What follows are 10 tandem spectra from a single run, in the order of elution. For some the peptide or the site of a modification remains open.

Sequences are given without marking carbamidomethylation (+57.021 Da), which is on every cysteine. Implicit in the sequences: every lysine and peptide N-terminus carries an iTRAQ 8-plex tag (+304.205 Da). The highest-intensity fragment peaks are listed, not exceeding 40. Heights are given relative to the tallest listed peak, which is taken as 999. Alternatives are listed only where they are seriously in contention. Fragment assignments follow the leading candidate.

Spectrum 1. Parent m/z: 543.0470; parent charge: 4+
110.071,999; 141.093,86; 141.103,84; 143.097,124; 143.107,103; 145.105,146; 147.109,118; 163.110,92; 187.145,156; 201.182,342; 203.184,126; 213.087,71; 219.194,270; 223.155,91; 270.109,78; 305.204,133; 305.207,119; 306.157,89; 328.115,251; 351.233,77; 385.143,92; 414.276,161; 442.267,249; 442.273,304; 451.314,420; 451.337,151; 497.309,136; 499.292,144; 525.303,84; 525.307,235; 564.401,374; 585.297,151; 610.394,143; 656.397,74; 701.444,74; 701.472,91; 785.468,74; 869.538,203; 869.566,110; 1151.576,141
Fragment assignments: 451.31 is y1, 564.40 is y2, 701.47 is y3, 351.23 is y3++, 869.54 is y5, 442.27 is b1, 656.40 is b3, 585.30 is b8++, 525.31 is b2-H2O, 1151.58 is b8-H2O, 414.28 is a1, 213.09 is internal PD, 270.11 is internal GPD, 306.16 is internal PAH, 328.12 is internal PDD, 110.07 is imm(H)
Rank 1: HTIEGPDDMPAHIK, about even, 50%; alternatively HTLEGPDDMPAHIK, about even, 50%
The sequence fits with Ile and with Leu.

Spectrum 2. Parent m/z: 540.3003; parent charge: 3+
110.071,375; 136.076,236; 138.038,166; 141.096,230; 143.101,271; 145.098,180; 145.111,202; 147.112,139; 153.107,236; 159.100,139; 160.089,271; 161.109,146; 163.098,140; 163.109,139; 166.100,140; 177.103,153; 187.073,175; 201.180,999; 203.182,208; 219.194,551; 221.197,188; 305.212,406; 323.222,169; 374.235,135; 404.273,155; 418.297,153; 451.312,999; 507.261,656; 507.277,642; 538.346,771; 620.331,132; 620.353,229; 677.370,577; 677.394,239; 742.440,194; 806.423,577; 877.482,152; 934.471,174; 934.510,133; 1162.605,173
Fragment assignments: 451.31 is y1, 538.35 is y2, 742.44 is y4, 507.28 is b2, 620.35 is b3, 677.37 is b4, 806.42 is b5, 934.47 is b7, 305.21 is tag ion
Rank 1: SDLGEAGFSK, almost certain, 99%
Elemental formula: C57[13C]14H115N17[15N]2O23; Monoisotopic mass: 1617.8824 Da; Precursor mass error: -2.0 ppm; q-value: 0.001

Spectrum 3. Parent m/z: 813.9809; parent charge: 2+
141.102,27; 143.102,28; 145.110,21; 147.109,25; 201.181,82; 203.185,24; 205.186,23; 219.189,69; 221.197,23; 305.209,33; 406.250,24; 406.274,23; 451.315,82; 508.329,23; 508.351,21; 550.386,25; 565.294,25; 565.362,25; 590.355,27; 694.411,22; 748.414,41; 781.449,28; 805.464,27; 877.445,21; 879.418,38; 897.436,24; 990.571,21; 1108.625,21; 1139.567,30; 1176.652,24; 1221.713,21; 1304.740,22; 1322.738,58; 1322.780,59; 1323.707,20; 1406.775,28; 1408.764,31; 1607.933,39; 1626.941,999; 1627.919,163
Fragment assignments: 451.32 is y1, 550.39 is y2, 1108.63 is y7, 1221.71 is y8, 748.41 is b4, 877.45 is b5, 1176.65 is b8, 805.46 is parent-NH3++
Rank 1: TLNDELSVK, highly likely, 90%
Elemental formula: C57[13C]14H123N17[15N]2O23; Monoisotopic mass: 1625.9450 Da; Precursor mass error: +1.4 ppm; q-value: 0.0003

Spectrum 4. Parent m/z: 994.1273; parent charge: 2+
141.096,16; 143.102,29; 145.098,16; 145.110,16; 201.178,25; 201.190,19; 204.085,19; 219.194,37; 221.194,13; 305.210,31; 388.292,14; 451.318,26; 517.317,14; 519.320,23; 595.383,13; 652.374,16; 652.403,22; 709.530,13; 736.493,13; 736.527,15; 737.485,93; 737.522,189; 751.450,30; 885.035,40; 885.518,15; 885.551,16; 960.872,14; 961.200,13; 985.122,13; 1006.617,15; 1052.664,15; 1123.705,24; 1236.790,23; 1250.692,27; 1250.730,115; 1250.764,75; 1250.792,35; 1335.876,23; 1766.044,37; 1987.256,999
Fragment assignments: 451.32 is y1, 595.38 is y3, 652.40 is y4, 751.45 is y5, 1006.62 is y8, 1250.73 is y10, 737.52 is b1, 1052.66 is b4, 1123.71 is b5, 1236.79 is b6, 1335.88 is b7, 709.53 is a1, 985.12 is parent-H2O++, 1987.26 is parent, 305.21 is tag ion
Rank 1: KPFAAIVGGSK, almost certain, 99%
Elemental formula: C71[13C]21H155N22[15N]3O22; Monoisotopic mass: 1986.2394 Da; Precursor mass error: +0.3 ppm; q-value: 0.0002

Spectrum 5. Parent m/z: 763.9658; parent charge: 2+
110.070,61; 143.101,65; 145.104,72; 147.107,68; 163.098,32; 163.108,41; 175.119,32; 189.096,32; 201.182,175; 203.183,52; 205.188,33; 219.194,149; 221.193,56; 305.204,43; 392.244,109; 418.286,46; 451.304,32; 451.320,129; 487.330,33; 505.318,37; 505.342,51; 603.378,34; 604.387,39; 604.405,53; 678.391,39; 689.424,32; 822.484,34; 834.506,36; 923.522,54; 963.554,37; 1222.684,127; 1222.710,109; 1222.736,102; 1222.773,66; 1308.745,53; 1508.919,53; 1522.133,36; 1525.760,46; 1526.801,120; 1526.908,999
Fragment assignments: 451.32 is y1, 822.48 is y4, 923.52 is y5, 392.24 is b1, 604.41 is b3
Rank 1: SLVTEELK, more likely than not, 70%; alternatively SLVTEEIK, less likely, 20%
The sequence fits with Ile and with Leu.

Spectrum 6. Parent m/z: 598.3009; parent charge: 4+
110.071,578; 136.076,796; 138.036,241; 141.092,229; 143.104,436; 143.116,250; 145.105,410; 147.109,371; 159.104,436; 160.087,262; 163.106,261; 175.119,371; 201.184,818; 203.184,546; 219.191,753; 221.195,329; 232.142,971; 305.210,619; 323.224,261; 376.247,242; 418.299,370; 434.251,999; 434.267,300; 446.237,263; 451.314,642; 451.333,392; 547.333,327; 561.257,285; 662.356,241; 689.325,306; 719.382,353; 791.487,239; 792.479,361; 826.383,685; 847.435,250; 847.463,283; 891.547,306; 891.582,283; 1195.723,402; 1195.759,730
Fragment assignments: 175.12 is y1, 232.14 is y2, 446.24 is y4, 561.26 is y5, 689.33 is y6, 826.38 is y7, 434.25 is b1, 547.33 is b2, 110.07 is imm(H), 305.21 is tag ion
Rank 1: EINGAGINSSFAVHQDVDGR, highly likely, 90%
Elemental formula: C94[13C]7H160N31[15N]O35; Monoisotopic mass: 2389.1929 Da; Precursor mass error: -7.7 ppm; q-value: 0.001

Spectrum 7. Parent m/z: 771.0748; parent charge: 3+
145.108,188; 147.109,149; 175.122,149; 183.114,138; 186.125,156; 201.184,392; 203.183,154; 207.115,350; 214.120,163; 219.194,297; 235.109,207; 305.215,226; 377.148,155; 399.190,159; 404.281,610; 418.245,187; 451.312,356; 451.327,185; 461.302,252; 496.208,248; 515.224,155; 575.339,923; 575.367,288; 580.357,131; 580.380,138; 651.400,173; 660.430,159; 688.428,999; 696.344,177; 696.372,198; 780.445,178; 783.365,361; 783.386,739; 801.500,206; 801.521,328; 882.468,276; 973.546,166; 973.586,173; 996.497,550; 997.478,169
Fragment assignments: 418.25 is y4, 696.34 is y6, 783.39 is y7, 996.50 is y9, 404.28 is b1, 461.30 is b2, 575.34 is b3, 688.43 is b4, 801.52 is b5, 973.55 is b7, 660.43 is a4, 186.13 is internal NV-CO, 207.12 is internal SF-CO, 214.12 is internal NV, 235.11 is internal SF, 305.22 is tag ion
Rank 1: VGNILGDENVNVSFMSVGR, almost certain, 99%
Elemental formula: C92[13C]7H163N28[15N]O32S; Monoisotopic mass: 2310.1945 Da; Precursor mass error: +3.5 ppm; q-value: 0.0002; Protein: D-3-phosphoglycerate dehydrogenase (Ahy_B04g068939, A0A444ZB77); Position in protein: 572-590

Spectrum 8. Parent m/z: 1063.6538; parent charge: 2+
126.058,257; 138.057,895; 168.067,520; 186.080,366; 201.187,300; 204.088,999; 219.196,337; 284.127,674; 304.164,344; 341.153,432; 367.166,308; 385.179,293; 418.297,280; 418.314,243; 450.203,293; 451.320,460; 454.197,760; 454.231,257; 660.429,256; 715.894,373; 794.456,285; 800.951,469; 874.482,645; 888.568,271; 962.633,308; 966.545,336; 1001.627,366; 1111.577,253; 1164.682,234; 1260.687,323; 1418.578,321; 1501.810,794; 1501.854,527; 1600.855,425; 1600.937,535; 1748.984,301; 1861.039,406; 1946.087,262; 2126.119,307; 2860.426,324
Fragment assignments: 451.32 is y1, 962.63 is y6, 418.30 is b1, 660.43 is b3, 1001.63 is b6, 1164.68 is b7
Rank 1: ILEVELYPTLLSK, highly likely, 90%
Elemental formula: C86[13C]14H168N20[15N]2O27; Monoisotopic mass: 2125.2860 Da; Precursor mass error: +3.3 ppm; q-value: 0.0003

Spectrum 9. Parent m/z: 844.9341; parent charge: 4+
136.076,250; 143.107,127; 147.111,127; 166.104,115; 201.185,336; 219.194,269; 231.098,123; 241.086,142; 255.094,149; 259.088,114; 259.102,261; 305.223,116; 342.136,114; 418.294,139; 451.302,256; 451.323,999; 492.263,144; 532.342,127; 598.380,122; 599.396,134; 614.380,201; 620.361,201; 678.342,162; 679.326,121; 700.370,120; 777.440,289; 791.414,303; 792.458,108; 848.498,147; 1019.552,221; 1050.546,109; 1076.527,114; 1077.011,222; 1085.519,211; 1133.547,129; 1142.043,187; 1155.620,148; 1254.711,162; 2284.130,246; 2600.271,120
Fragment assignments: 451.32 is y1, 614.38 is y2, 777.44 is y3, 848.50 is y4, 791.41 is y11++, 418.29 is b1, 620.36 is b3, 1155.62 is b7, 1254.71 is b8, 1085.52 is b17++, 1142.04 is b18++, 2600.27 is b21, 1077.01 is b17-NH3++, 1133.55 is b18-NH3++, 136.08 is imm(Y)
Rank 1: LSDLQFFVGESMHDDGSLVFAYYK, highly likely, 90%
Elemental formula: C142[13C]14H230N34[15N]2O45S; Monoisotopic mass: 3375.6947 Da; Precursor mass error: +3.7 ppm; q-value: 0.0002

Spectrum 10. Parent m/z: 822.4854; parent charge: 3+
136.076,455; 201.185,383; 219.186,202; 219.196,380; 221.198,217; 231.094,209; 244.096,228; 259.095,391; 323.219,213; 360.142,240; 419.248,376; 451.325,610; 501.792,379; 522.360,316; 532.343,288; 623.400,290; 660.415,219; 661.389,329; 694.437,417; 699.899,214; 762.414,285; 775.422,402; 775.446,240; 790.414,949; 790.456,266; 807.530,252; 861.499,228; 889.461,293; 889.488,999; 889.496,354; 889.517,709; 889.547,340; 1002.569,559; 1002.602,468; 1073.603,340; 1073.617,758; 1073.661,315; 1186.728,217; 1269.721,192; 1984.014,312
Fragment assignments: 451.33 is y1, 522.36 is y2, 623.40 is y3, 694.44 is y4, 807.53 is y5, 661.39 is b3, 790.41 is b4, 889.50 is b5, 1002.57 is b6, 1073.62 is b7, 1269.72 is b9-H2O, 861.50 is a5, 360.14 is internal TEE
Rank 1: ELNEVIALTEELLATAK, almost certain, 99%
Elemental formula: C96[13C]14H189N25[15N]2O35; Monoisotopic mass: 2464.4250 Da; Precursor mass error: +3.8 ppm; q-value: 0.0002; Protein: Survival of motor neuron-related-splicing factor 30 (Ahy_A01g000607, A0A445EKP3); Position in protein: 45-61

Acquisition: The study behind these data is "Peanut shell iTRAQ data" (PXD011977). Derived from Arachis hypogaea. Protein digestion was performed with trypsin. Run on TripleTOF 5600.